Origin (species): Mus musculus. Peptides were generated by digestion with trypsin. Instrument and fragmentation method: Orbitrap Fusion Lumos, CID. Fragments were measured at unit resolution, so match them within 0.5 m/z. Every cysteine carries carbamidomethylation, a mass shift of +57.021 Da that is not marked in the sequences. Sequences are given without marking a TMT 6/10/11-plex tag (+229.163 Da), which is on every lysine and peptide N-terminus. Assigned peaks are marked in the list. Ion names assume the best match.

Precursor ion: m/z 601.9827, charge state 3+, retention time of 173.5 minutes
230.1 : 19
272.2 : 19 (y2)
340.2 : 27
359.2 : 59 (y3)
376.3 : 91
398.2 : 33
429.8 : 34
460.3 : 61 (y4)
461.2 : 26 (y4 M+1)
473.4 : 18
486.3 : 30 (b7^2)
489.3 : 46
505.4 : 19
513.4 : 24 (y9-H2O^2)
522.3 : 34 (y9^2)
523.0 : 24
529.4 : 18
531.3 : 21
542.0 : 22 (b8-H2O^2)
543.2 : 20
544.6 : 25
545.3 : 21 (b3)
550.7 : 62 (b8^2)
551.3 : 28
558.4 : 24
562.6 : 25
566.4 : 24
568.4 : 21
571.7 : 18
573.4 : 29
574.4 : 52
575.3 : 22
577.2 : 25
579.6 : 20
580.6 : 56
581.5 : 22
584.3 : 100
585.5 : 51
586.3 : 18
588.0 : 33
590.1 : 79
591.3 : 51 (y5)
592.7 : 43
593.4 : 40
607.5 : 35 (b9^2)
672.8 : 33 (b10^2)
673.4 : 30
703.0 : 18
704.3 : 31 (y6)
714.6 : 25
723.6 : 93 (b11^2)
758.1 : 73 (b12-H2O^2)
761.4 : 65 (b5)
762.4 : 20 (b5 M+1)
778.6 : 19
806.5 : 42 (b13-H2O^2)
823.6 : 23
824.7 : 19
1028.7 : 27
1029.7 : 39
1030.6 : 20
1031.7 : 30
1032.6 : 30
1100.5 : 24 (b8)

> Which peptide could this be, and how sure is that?
* ISDDTPLEIMTSPR (99%)

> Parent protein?
BCAS3 microtubule associated cell migration factor (Bcas3, Q8CCN5), residues 638 to 651.